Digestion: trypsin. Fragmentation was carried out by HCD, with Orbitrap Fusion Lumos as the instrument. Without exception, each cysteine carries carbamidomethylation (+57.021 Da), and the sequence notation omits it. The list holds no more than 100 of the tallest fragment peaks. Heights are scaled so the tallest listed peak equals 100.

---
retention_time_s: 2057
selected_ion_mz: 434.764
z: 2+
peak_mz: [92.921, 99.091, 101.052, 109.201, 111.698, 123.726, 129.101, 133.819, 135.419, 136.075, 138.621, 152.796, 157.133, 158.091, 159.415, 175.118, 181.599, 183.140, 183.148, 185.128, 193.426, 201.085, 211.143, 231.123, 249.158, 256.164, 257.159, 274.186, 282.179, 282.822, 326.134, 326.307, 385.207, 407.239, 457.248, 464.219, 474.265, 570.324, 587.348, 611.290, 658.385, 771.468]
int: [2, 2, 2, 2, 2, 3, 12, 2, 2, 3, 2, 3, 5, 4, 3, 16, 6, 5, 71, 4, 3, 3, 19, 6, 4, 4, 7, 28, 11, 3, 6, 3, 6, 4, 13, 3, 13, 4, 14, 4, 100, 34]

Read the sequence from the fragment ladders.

Precursor neutral mass is 867.513 Da (m/z 434.764, charge state 2+).

y ladder as read from the C-terminus, with water plus a proton (19.018) as the base:
y1 175.118: +156.100 = R
y2 274.186: +99.068 = V
y4 474.265: +200.079 = maybe A + E; order not shown
y5 587.348: +113.083 = L/I
y6 658.385: +71.037 = A
y7 771.468: +113.083 = L/I
Taking the last y ion from MH+ leaves 97.05 = P

b series (read from the N-terminus; start 1.007, a proton):
b2 211.143: +210.136 = maybe L/I + P; order not shown
b3 282.179: +71.036 = A

Result: PLAL<gap 200.079>VR, incomplete where a mass is shown. L = Leu or Ile.

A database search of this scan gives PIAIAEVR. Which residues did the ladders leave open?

200.079: AE, 200.080 by calculation
Peptide mass: 867.518 Da (calculated).

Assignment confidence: probable, 95%
Assignments: y1 at 175.118, y2 at 274.186, y4 at 474.265, y5 at 587.348, y6 at 658.385, y7 at 771.468, b2 at 211.143, b3 at 282.179, y1-NH3 at 158.091, y2-NH3 at 257.159, y5-NH3 at 570.324, a2 at 183.148, internal-IA-CO at 157.133, internal-IA at 185.128, internal-AE at 201.085, internal-AIA at 256.164, internal-AIAE at 385.207